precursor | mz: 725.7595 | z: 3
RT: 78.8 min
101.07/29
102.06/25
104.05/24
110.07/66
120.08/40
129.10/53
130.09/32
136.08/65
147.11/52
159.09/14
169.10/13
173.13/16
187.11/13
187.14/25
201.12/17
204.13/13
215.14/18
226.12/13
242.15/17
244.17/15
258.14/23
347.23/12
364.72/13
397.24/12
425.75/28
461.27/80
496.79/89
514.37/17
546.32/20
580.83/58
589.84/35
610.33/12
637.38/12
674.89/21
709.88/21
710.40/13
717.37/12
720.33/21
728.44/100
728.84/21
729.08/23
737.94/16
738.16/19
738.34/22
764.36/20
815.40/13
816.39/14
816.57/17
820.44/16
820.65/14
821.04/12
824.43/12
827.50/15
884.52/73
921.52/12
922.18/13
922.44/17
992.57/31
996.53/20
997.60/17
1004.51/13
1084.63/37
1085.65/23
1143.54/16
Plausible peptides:
* ISRHSVLGAAVSIGVPQGVSLK (near certain)
Chemical formula: C96H167N29O28
Cleavages seen: 12 of 21
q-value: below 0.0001
Protein match: DnaJ homolog subfamily C member 11 (Dnajc11, Q5U458)
Residues: 343-364
Measured neutral mass: 2174.257 Da
Residues the ladder does not order: I1-S2, R3-L7, P16-V19, S20-L21
Fragment ions: 101.07 is Q immonium, 110.07 is H immonium, 129.10 is y1-H2O, 130.09 is y1-NH3, 147.11 is y1, 169.10 is SV-H2O internal, 173.13 is a2, 187.11 is SV internal, 201.12 is b2, 215.14 is y4-NH3^2, 226.12 is PQ internal, 242.15 is LGA internal, 258.14 is AVS internal, 347.23 is y3, 364.72 is y7^2, 397.24 is b7^2, 425.75 is b8^2, 461.27 is b9^2, 496.79 is b10^2, 546.32 is b11^2, 580.83 is b12-H2O^2, 589.84 is b12^2, 637.38 is b13-H2O^2, 674.89 is b14^2, 728.44 is y7, 827.50 is y8, 884.52 is y9, 921.52 is b9, 992.57 is b10, 997.60 is y10, 1084.63 is y11

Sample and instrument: Sample: Mus musculus. Sample conditions: strain: C57BL/10J; extract: SDS lysate, MED FASP LysC and trypsin digest. The digest was prepared with trypsin. Spectra were recorded on Q Exactive HF using HCD fragmentation.